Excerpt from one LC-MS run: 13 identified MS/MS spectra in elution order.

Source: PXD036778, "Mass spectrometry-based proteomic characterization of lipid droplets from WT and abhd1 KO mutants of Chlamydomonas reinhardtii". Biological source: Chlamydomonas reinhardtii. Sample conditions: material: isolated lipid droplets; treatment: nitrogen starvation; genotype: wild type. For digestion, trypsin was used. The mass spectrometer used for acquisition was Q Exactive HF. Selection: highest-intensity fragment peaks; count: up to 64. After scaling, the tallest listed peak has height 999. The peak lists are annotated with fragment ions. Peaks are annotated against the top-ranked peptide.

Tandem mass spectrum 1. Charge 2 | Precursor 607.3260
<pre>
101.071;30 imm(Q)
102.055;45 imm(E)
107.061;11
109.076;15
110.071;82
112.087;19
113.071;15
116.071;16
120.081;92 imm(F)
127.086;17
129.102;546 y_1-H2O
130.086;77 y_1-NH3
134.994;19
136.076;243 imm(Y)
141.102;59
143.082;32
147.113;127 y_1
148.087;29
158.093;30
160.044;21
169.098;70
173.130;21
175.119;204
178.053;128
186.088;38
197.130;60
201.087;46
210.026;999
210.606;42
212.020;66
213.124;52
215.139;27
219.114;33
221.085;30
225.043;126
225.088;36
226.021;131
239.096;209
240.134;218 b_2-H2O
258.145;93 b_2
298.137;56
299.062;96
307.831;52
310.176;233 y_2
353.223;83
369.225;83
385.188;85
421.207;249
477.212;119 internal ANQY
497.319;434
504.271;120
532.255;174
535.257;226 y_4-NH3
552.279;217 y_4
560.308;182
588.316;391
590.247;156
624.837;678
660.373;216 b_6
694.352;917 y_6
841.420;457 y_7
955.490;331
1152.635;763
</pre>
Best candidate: KELFAANQYK as its M+2 isotope - near certain, 99%
Protein match: Mitochondrial NADH:ubiquinone oxidoreductase 10 kDa subunit (CHLRE_13g571150v5, Q6QAY2)

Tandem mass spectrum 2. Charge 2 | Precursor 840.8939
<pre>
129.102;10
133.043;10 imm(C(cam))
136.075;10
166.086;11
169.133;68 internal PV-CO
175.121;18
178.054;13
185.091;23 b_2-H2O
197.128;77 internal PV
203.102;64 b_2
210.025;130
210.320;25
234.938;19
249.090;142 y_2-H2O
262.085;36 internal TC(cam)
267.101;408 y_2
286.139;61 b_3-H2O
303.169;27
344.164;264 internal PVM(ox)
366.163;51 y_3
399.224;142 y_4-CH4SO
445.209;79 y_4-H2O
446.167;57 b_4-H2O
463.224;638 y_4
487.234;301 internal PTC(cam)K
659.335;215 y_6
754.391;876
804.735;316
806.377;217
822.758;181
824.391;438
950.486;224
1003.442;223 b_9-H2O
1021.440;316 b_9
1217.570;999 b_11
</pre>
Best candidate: TTTC(cam)PTC(cam)KAPVPVM(ox)T as its M+1 isotope - very likely, 90%
Protein match: Uncharacterized protein (CHLRE_06g296500v5, A8IPD5)

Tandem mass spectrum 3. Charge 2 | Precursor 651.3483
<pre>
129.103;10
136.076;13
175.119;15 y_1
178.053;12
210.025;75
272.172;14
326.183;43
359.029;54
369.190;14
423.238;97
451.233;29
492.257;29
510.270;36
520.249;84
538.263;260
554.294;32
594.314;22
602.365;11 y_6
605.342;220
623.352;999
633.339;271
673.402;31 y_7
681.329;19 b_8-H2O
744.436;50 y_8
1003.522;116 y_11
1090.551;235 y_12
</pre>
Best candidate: LPSGSDAATLAAAR as its M+1 isotope - near certain, 99%
Protein match: Uncharacterized protein (CHLRE_26g756747v5, A0A2K3CN32)

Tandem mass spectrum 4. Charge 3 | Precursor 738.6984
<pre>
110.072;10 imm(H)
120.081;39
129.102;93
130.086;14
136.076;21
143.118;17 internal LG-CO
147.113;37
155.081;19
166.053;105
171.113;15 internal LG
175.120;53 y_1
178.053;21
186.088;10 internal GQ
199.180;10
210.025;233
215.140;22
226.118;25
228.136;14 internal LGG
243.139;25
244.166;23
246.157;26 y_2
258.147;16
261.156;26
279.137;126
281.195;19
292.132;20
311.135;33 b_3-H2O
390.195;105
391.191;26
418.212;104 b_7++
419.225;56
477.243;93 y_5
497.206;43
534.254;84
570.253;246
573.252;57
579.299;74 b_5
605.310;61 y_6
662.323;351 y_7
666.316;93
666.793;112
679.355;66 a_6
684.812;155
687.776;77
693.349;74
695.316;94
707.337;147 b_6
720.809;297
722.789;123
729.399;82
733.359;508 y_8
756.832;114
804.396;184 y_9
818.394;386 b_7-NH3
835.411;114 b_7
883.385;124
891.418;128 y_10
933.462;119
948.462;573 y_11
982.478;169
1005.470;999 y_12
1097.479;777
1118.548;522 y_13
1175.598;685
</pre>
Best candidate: QEAHLQQLM(ox)LGGSAAGQSGSAR as its M+1 isotope - near certain, 99%
Protein match: Peroxisomal membrane protein PEX14 (CHLRE_10g454025v5, A0A2K3DBE1)

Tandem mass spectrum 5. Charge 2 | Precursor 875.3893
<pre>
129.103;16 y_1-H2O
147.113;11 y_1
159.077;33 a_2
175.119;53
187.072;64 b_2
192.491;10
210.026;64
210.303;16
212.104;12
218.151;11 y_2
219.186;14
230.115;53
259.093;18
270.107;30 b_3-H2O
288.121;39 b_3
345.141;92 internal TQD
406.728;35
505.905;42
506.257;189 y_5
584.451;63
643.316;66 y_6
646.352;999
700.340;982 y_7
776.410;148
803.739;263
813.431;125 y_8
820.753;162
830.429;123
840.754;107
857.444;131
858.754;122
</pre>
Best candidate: DATQDFEEIGHSNSAK as its M+1 isotope - near certain, 99%
Protein match: Uncharacterized protein (CHLRE_16g659350v5, A8J8L3)

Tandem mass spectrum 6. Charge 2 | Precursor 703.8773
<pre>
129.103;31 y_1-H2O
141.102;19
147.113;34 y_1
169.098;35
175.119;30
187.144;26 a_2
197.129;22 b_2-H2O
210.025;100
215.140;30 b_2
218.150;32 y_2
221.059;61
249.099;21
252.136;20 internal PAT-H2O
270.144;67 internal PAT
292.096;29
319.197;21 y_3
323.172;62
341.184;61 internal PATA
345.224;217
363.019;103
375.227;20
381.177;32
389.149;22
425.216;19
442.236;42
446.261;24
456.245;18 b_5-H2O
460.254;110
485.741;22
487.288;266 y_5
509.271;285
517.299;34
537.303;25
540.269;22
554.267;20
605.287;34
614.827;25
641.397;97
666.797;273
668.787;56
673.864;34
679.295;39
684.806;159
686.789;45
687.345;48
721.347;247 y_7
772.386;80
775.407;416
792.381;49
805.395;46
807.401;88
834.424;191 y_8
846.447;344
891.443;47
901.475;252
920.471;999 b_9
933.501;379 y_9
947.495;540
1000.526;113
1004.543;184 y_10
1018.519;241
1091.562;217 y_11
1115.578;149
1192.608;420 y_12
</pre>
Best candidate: LTTSAVLPDPATAK plus a sodium ion in place of a proton (+21.982 Da), site not determined - very likely, 90%
Protein match: Uncharacterized protein (CHLRE_05g241950v5, A8I528)

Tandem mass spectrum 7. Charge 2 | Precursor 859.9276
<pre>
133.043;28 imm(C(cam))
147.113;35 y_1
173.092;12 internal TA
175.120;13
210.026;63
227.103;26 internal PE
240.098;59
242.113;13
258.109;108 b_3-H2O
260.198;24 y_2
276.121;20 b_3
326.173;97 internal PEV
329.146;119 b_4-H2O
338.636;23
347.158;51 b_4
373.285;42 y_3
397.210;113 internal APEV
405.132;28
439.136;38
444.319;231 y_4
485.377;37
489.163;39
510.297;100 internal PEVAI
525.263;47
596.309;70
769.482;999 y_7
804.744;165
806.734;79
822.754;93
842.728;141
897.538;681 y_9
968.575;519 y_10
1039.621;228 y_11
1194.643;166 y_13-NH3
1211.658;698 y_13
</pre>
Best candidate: SSTAC(cam)N(deam)GAAGAPEVAILK as its M+1 isotope - very likely, 90%
Protein match: AB hydrolase-1 domain-containing protein (CHLRE_12g540550v5, A0A2K3D6X9)

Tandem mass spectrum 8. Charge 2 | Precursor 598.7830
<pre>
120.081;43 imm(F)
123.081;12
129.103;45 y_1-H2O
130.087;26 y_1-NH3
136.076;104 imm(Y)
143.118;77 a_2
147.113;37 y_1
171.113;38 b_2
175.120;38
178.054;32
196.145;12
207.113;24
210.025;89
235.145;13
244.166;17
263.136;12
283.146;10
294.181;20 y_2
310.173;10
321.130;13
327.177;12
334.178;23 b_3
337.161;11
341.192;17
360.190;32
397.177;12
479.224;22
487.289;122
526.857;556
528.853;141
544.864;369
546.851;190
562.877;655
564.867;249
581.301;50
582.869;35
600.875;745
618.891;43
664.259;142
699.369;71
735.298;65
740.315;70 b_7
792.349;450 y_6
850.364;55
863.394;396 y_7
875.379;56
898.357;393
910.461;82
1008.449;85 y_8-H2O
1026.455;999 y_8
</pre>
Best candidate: AVYAPSEYFK plus a sodium ion in place of a proton (+21.982 Da), site not determined - very likely, 90%
Protein match: Uncharacterized protein (CHLRE_03g157700v5, A8J7H8)

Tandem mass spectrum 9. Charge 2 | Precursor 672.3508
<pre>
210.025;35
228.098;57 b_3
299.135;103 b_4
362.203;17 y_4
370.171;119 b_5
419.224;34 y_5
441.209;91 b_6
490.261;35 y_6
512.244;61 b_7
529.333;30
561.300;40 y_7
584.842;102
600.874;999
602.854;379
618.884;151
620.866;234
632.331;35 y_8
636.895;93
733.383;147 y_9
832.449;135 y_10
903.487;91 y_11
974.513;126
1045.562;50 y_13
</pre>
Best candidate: (fo)-GAAAAAAVTAAAGSAGK - very likely, 85%
Protein match: AB hydrolase-1 domain-containing protein (CHLRE_12g540550v5, A0A2K3D6X9)

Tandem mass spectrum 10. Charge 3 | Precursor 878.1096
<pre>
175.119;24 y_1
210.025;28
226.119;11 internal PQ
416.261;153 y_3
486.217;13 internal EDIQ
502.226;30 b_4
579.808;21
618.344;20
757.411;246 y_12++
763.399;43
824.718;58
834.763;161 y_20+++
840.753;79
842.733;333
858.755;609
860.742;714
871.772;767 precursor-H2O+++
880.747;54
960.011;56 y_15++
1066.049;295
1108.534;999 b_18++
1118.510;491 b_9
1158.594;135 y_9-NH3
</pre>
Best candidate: ESERPNYLELPQPVRYEDIQR as its M+1 isotope - very likely, 90%
Protein match: Uncharacterized protein (CHLRE_10g424450v5, A8ICB0)

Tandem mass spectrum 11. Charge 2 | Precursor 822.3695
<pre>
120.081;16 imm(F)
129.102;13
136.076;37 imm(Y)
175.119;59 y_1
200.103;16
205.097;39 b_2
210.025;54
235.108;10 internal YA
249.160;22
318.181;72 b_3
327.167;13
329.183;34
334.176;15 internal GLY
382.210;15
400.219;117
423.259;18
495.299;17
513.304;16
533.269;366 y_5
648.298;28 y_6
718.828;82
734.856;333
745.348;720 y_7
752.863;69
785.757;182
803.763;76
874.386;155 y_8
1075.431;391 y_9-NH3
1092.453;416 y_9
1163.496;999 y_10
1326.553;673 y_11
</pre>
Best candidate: FGLYAW(diox)EPDGSVDR - very likely, 90%
Protein match: Glycoside hydrolase (CHLRE_03g171050v5, A0A2K3DX29)

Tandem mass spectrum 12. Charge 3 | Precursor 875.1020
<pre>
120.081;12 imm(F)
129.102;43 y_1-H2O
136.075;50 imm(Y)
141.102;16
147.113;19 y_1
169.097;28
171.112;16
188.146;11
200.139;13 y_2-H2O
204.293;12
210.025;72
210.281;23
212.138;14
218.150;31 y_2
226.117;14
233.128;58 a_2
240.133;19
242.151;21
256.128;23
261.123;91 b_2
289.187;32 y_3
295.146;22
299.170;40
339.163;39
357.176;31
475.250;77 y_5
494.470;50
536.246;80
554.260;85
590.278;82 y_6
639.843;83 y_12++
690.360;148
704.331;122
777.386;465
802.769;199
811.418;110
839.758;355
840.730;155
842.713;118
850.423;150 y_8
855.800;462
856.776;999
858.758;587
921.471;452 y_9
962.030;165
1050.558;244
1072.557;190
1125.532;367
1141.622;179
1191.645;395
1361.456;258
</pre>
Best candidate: YPASTFFAVSNSATQKAFIDGEAAK as its M+2 isotope - very likely, 90%
Protein match: Uncharacterized protein (CHLRE_09g398700v5, A0A2K3DCZ6)

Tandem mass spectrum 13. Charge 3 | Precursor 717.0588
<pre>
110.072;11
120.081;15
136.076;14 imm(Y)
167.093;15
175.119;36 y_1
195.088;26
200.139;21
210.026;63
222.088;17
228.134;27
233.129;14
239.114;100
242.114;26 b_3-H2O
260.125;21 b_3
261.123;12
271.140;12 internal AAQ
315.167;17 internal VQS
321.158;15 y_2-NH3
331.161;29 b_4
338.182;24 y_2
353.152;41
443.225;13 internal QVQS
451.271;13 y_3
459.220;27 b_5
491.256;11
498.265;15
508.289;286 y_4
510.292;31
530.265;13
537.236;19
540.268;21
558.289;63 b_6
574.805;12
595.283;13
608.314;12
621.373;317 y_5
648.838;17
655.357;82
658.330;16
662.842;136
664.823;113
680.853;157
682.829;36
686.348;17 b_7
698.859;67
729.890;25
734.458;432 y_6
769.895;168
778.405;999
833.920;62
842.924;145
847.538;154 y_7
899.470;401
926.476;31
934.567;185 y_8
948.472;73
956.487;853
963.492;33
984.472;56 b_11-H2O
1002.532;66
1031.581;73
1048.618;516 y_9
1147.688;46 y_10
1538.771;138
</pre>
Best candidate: STAAQVQSGATVNSLLLGIYR - near certain, 99%
Protein match: F-ATPase protein 6 (ATP6, Q8H762); Termini: one end was not made by the enzyme